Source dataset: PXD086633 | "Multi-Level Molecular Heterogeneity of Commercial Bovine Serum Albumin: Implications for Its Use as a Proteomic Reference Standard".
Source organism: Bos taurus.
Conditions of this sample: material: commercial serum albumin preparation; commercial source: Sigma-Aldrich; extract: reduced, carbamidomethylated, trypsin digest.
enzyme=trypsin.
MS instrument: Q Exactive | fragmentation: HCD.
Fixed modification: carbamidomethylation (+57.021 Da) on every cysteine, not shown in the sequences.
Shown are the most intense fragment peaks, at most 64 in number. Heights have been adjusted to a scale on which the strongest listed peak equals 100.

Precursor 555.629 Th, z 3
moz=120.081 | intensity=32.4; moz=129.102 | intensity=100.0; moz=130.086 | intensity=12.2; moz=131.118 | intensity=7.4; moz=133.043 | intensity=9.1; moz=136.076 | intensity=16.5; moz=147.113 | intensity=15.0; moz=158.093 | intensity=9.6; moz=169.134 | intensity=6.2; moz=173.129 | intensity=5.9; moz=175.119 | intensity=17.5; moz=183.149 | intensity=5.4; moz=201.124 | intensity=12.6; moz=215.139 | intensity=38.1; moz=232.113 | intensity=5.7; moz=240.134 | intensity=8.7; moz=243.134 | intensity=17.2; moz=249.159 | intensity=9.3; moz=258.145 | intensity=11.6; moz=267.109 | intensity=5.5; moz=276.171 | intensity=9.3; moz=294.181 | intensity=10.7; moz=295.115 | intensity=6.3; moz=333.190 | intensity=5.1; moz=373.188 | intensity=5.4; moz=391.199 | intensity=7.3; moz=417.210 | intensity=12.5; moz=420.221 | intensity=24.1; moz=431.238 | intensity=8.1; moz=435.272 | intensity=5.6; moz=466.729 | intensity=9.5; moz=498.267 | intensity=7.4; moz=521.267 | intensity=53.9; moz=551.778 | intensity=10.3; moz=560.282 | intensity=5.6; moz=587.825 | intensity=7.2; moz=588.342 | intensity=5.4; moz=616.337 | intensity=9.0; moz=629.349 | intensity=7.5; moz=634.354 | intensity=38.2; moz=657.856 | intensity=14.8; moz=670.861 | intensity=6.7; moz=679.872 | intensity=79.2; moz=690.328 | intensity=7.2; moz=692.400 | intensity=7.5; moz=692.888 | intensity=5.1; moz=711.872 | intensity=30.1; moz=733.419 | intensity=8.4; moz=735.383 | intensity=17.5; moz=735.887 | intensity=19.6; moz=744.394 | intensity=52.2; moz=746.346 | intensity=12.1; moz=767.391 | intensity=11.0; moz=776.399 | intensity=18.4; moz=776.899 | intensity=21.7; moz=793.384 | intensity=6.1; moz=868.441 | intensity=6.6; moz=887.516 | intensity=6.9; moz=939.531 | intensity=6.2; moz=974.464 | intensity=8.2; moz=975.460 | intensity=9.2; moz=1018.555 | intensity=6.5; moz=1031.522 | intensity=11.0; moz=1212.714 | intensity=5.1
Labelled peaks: 158.093 y1-NH3, 175.119 y1, 215.139 a2, 243.134 b2, 333.190 y3, 420.221 y4, 466.729 b7(2+), 521.267 y5, 587.825 y10(2+), 616.337 y6-H2O, 634.354 y6, 679.872 y12-CH4SO(2+), 711.872 y12(2+), 733.419 y7, 744.394 y13-CH4SO(2+), 767.391 y13-H2O(2+), 776.399 y13(2+), 776.899 y13(2+) isotope, 1018.555 y9, 1031.522 b8
Putative peptide: IETM[Oxidation]REK[Formyl]VLTSSAR [probable]
Modified residues: oxidation on M4 and formylation on K7; Theoretical neutral mass: 1663.8563 Da; Cleavages seen: 10 of 13; Source protein: Albumin (ALB, A0A140T897); Residues: 205-218; Neutral mass: 1663.865 Da